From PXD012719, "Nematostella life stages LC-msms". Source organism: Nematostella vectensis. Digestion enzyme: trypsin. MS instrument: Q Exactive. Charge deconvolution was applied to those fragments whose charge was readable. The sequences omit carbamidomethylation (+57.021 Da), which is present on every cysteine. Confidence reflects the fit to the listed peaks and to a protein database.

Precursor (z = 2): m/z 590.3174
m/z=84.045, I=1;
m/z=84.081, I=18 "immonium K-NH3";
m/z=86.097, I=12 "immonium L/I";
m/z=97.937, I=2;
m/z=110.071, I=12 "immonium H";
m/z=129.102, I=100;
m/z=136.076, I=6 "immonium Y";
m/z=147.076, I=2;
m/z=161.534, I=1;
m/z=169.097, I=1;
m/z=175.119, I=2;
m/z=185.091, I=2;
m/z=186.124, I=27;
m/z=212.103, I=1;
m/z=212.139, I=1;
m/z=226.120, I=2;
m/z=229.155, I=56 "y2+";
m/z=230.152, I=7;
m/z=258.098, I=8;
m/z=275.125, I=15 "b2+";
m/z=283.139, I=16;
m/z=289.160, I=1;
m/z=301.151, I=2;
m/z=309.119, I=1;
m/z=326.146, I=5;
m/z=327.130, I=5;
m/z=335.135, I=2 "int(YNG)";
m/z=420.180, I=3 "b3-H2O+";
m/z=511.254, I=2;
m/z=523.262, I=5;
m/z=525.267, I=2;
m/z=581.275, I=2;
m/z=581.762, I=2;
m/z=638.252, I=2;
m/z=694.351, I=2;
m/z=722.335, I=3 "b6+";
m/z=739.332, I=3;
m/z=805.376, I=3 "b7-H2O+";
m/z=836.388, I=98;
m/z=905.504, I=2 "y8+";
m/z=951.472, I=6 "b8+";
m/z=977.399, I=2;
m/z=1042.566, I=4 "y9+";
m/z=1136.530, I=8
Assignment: HHYNGITKPL [leaning]
Observed mass: 1178.620 Da